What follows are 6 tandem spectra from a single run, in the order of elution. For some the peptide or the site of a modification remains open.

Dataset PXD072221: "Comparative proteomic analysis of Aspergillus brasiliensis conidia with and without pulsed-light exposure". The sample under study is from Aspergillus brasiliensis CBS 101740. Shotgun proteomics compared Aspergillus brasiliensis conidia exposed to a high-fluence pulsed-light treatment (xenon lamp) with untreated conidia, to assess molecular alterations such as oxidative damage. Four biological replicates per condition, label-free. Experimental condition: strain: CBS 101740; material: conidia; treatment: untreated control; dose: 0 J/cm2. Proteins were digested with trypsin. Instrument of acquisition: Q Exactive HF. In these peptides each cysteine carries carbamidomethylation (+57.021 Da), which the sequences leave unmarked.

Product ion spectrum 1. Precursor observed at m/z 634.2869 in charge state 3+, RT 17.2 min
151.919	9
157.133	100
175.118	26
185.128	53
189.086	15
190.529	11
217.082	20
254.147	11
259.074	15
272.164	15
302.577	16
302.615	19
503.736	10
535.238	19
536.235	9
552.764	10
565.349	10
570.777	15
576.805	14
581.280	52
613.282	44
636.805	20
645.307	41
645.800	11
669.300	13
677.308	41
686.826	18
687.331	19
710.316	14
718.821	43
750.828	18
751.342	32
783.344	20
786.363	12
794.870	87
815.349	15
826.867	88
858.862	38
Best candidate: ALSEM[Oxidation]QGVYCGNRPM[Oxidation]R (confidence 0.90)
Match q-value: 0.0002 | From protein: RRM domain-containing protein (ASPBRDRAFT_137633, A0A1L9U4K3)
Fragment matches:
* 157.133 = a2
* 826.867 = y14-CH4SO²⁺
* 185.128 = b2
* 581.280 = y10-CH4SO²⁺
* 613.282 = y10²⁺
* 645.307 = y11-CH4SO²⁺
* 677.308 = y11²⁺
* 858.862 = y14²⁺
* 175.118 = y1
* 535.238 = y8²⁺
* 750.828 = y12²⁺
* 272.164 = b3
* 815.349 = y13²⁺
* 254.147 = b3-H2O

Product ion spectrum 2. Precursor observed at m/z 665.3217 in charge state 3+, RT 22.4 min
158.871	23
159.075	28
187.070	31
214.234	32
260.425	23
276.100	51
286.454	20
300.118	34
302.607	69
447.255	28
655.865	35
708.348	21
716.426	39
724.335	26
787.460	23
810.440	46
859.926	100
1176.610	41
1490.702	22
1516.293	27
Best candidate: GAM[Oxidation]PSDTAAGSSSAAGLVDKGK (confidence 0.60)
Fragment matches:
* 859.926 = y19²⁺
* 276.100 = b3
* 1176.610 = y13
* 716.426 = y7
* 300.118 = int. PSD
* 447.255 = y4
* 787.460 = y8

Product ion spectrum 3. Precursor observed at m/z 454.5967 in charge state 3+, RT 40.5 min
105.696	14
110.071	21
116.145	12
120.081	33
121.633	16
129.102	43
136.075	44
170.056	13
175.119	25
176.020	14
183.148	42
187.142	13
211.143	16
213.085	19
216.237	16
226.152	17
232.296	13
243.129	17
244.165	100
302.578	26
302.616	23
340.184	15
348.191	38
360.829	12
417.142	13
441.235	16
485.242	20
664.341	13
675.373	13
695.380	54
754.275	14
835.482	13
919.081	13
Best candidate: LPLETIPLHGSGK (confidence 0.90)
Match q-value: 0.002 | From protein: Phosphoribosylformylglycinamidine synthase (ASPBRDRAFT_118215, A0A1L9UVU0)
Fragment matches:
* 695.380 = y7
* 129.102 = y1-H2O
* 183.148 = a2
* 348.191 = y4
* 110.071 = imm. H
* 485.242 = y5
* 243.129 = y5²⁺
* 211.143 = b2
* 441.235 = int. PLET
* 340.184 = int. PLE

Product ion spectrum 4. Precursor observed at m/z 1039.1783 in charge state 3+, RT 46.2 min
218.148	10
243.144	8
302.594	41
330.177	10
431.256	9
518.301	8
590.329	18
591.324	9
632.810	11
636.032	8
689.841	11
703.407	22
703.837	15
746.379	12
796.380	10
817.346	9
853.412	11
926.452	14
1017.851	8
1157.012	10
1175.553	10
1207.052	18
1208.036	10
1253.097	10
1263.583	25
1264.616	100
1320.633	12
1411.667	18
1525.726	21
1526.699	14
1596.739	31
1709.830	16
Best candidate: GKGSFIITSSM[Oxidation]SGHIANFPQEQTSYNVAK (confidence 0.90)
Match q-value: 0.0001 | From protein: L-xylulose reductase (ASPBRDRAFT_46084, A0A1L9UB81)
Fragment matches:
* 1264.616 = y11
* 1596.739 = y14
* 1263.583 = y23²⁺
* 703.407 = b7
* 1525.726 = y13
* 590.329 = b6
* 1207.052 = y22²⁺
* 1411.667 = y12
* 1709.830 = y15
* 703.837 = b14²⁺
* 926.452 = b18²⁺
* 632.810 = y11²⁺
* 330.177 = b4
* 1253.097 = b24-NH3²⁺
* 218.148 = y2
* 431.256 = y4
* 243.144 = b3

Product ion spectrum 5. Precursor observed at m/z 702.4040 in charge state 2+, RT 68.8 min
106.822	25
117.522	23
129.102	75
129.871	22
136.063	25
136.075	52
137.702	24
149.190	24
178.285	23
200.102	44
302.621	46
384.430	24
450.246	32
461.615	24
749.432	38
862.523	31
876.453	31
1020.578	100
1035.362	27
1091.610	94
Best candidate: AGAIASAIYQGLIR (confidence 0.90)
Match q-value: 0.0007 | From protein: Complex III subunit 9 (ASPBRDRAFT_141423, A0A1L9V1A4)
Fragment matches:
* 1020.578 = y9
* 1091.610 = y10
* 136.075 = imm. Y
* 200.102 = b3
* 749.432 = y6
* 862.523 = y7

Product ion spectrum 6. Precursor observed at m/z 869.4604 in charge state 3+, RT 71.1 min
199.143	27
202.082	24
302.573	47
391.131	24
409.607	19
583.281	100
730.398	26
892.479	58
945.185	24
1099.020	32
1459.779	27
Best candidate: NSFGVWEITLPAKDGVPVIPHDSK (confidence 0.60)
Fragment matches:
* 583.281 = y5
* 892.479 = y8
* 1459.779 = y14
* 730.398 = y14²⁺
* 202.082 = b2